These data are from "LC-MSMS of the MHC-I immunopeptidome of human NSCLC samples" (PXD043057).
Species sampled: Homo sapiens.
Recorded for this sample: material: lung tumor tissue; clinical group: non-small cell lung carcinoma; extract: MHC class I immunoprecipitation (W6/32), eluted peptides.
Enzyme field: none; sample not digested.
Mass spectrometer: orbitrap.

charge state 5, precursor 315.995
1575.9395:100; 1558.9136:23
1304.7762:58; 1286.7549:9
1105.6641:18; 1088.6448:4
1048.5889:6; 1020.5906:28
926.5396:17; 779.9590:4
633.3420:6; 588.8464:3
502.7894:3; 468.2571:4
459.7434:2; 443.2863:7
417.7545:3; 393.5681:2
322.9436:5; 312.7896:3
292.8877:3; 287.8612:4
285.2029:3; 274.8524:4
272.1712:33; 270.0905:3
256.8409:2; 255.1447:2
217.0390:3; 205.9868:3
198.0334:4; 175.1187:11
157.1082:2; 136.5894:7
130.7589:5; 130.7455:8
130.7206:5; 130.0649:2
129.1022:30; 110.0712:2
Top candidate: RKWHRNGIKKPR (almost certain)
Mods: none
Formula: C70H118N28O14
Cleavages seen: 7 of 11
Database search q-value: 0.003
Protein match: Large ribosomal subunit protein eL29 (RPL29, P47914)
Protein's organism: Homo sapiens
Residues whose order the peaks leave open: R1-K2, H4-G7
Matched peaks: precursor 1575.94; b10 1304.78; y2 272.17; a8 1020.59; y9 1105.66; y1 175.12; a3 443.29; y2²⁺ 136.59; b8 1048.59; y9-NH3 1088.64; b7²⁺ 468.26; b9²⁺ 588.85; b2 285.20; imm. H 110.07; y2-NH3 255.14; b7-NH3²⁺ 459.74; y1-H2O 157.11